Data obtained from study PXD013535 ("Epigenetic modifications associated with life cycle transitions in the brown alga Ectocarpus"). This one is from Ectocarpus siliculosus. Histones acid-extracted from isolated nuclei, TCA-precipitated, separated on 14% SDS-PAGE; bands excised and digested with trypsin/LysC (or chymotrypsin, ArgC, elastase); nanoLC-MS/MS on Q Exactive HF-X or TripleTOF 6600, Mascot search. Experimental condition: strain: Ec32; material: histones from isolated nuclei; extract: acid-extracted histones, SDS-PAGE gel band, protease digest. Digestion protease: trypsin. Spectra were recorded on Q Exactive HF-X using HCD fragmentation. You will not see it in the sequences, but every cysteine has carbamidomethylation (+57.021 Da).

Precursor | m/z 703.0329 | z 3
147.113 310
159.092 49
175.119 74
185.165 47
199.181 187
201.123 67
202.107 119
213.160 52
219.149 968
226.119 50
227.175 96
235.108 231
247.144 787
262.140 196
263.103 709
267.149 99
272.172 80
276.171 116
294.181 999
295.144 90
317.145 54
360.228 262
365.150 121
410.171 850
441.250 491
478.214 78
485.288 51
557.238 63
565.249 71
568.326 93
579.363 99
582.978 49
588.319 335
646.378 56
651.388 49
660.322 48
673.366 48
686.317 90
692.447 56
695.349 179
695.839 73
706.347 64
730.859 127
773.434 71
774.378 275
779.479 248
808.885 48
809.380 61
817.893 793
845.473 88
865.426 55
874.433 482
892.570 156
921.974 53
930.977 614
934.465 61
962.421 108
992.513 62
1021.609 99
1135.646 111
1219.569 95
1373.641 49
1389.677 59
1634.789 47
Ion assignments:
147.113	y1
159.092	imm(W)
185.165	internal VL-CO
199.181	internal LL-CO
201.123	internal LS
213.160	internal VL
219.149	a2
227.175	internal LL
247.144	b2
262.140	y2
317.145	internal SSAA
360.228	b3
478.214	y4
565.249	y5
695.349	y12++
730.859	y13++
774.378	y14++
808.885	y15-H2O++
809.380	y15-NH3++
817.893	y15++
865.426	y16-H2O++
874.433	y16++
921.974	y17-H2O++
930.977	y17++
962.421	y8
1219.569	y10
1389.677	y12
1634.789	y15
Hits:
- FVLLSSAAVTRPNWSSEDK, 99%
Monoisotopic mass: 2106.0746 Da; Cleavages seen: 12 of 18; Protein match: NAD(P)-binding domain-containing protein (Esi_0120_0054, D7FIH3); Position in protein: 748-766; Protein's organism: Ectocarpus siliculosus; Residues the ladder does not order: F1-V2, A8-V9, T10-R11, P12-W14, S16-E17